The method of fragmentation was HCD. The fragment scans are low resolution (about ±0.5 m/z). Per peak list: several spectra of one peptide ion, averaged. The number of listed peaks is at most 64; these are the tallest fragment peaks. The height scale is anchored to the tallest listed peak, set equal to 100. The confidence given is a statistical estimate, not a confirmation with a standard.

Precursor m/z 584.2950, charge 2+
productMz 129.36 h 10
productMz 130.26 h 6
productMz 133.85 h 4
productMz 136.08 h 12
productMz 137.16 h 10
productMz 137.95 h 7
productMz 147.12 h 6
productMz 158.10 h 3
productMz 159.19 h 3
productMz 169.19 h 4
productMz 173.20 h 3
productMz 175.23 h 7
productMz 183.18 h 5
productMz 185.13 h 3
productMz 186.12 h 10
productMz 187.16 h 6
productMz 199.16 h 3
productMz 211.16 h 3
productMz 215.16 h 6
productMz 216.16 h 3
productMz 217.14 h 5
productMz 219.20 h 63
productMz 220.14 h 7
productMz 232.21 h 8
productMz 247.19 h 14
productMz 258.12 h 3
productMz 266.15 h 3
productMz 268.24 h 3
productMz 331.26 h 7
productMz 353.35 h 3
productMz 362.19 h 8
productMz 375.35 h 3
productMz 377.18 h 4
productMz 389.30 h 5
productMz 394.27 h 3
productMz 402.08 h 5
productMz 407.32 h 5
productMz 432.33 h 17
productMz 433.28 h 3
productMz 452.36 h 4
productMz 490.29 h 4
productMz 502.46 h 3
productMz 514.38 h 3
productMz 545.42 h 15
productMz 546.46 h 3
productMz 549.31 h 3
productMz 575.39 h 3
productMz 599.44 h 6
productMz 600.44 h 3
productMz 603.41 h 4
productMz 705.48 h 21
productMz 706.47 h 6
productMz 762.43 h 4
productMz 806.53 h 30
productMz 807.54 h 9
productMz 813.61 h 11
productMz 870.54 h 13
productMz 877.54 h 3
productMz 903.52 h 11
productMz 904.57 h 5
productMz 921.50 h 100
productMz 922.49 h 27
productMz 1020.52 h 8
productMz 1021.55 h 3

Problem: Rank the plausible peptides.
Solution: FVDTC[+57.0215]LTVGR
Confidence: 0.99
Also possible: none

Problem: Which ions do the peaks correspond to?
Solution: 175.23 [y1] | 232.21 [y2] | 331.26 [y3] | 432.33 [y4] | 545.42 [y5] | 705.48 [y6] | 353.35 [y6++] | 806.53 [y7] | 921.50 [y8] | 1020.52 [y9] | 247.19 [b2] | 362.19 [b3] | 158.10 [y1-NH3] | 215.16 [y2-NH3] | 903.52 [y8-H2O] | 219.20 [a2] | 575.39 [prec-H2O++] | 433.28 [y4 isotope] | 546.46 [y5 isotope] | 706.47 [y6 isotope] | 807.54 [y7 isotope] | 922.49 [y8 isotope] | 1021.55 [y9 isotope]

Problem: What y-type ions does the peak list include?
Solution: y1, y2, y3, y4, y5, y6, y7, y8 and y9.

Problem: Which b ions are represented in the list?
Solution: b2 and b3.

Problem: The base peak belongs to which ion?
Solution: Assignment for m/z 921.50: y8, i.e. the last 8 residues (DTCLTVGR), charge 1+.

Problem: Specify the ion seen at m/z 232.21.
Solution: Assignment for m/z 232.21: y2, i.e. the last 2 residues (GR), charge 1+.